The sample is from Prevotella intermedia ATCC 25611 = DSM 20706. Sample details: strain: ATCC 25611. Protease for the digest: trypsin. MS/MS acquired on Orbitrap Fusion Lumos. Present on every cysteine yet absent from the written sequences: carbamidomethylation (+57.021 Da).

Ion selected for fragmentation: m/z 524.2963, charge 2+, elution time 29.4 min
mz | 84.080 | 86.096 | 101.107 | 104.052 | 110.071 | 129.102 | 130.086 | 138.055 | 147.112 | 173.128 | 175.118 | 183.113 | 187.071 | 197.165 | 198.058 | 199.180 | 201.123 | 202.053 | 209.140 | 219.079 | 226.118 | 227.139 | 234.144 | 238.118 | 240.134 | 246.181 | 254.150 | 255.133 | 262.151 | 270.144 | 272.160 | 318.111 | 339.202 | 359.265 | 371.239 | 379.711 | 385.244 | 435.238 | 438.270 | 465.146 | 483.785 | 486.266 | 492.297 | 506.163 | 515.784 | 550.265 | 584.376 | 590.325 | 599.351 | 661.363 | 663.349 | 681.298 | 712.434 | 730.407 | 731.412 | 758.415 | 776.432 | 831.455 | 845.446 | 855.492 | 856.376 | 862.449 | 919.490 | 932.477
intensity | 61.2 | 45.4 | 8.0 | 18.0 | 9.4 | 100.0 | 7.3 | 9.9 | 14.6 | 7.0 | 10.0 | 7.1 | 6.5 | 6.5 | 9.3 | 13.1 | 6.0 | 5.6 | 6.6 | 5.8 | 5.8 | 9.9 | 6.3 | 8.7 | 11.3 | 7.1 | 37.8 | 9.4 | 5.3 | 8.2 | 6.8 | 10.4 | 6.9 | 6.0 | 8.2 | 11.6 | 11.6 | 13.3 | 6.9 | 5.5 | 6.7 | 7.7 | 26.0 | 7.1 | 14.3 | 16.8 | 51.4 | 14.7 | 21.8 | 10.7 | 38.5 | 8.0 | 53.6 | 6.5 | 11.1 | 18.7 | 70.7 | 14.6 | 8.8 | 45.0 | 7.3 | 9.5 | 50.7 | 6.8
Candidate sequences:
1. KE[Methyl]IIDM[Oxidation]LR (confidence 0.90)
Mods: methylation on E2 and oxidation on M6 | Molecular formula: C45H82N12O14S | Calculated mass: 1046.5794 Da | Mass error: -1.3 ppm | Bonds covered: 6 of 7 | From protein: 2-amino-3-ketobutyrate coenzyme A ligase (kbl, A0A2G9II59) | Location: 255-262 | Protein's organism: Prevotella intermedia | Measured neutral mass: 1046.578 Da | Residues whose order the peaks leave open: M6-L7
Peak annotations: 776.432 = y6; 84.080 = Imm-K-NH3; 712.434 = y6-CH4SO; 919.490 = y7; 86.096 = Imm-L/I; 855.492 = y7-CH4SO; 663.349 = y5; 254.150 = b2-H2O; 492.297 = prec-CH4SO^2+; 599.351 = y5-CH4SO; 758.415 = y6-H2O; 104.052 = Imm-M; 550.265 = y4; 515.784 = prec-NH3^2+; 435.238 = y3; 379.711 = y6-H2O^2+; 385.244 = b3; 175.118 = y1; 255.133 = b2-NH3; 371.239 = y3-CH4SO; 101.107 = a1; 486.266 = y4-CH4SO; 272.160 = b2